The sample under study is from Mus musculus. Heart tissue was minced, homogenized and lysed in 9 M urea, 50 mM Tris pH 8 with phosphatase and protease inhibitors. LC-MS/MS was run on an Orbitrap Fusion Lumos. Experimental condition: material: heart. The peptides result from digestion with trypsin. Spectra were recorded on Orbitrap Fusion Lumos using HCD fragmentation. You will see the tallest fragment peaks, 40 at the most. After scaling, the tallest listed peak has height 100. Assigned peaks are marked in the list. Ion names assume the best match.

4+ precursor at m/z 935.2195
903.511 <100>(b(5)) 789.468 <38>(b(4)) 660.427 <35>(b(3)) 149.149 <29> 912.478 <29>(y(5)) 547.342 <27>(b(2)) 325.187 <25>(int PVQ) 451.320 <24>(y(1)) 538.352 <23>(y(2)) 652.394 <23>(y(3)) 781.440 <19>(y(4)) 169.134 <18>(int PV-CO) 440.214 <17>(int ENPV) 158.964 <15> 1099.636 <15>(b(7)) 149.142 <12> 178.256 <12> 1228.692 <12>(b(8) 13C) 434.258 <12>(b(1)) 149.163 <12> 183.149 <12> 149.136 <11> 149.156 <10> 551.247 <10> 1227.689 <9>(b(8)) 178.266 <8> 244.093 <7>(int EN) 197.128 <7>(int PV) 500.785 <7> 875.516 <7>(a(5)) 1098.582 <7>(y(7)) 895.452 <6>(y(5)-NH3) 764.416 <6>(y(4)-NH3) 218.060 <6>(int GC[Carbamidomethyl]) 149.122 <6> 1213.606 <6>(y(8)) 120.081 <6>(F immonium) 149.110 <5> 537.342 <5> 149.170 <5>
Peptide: [TMTpro]-ELLENPVQPINDMSYFGC[Carbamidomethyl]LDSVMENSK[TMTpro]
Match probability: 0.99
Monoisotopic mass: 3736.8284 Da; Precursor error: +5.5 ppm; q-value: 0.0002; Organism: Mus musculus; Order taken from the database: P6-V7, P9-L19, S21-V22